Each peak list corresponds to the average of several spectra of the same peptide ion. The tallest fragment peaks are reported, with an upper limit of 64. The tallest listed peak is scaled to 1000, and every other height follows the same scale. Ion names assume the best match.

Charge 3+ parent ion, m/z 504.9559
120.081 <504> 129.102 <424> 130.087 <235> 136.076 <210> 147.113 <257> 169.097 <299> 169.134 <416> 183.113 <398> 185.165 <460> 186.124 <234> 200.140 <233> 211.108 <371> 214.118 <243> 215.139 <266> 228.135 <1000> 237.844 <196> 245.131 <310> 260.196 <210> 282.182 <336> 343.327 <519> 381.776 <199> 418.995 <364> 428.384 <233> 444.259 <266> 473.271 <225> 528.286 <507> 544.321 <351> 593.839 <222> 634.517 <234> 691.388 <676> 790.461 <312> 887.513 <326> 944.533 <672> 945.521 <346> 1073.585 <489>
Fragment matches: y1 +K 147.113 | y5 544.321 | y6 +F 691.388 | y7 +V 790.461 | y8 +P 887.513 | y8 2+ 444.259 | y9 +G 944.533 | y10 +E 1073.585 | y11 2+ +I 593.839 | b2 +LN 228.135 | y1-H2O 129.102 | y1-NH3 130.087 | y10-H2O 2+ 528.286 | b2-NH3 211.108 | a2 200.140 | int(NV-CO) 186.124 | int(NV) 214.118 | imm. F 120.081 | y9 isotope 945.521
First choice: LNVIEGPVFRPGSK (high)
Modified residues: none; Theoretical neutral mass: 1511.8460 Da; Explained intensity: 61%; Residues whose order the peaks leave open: L1-N2, R10-S13

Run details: Organism(s): Homo sapiens. Ions fragmented via HCD.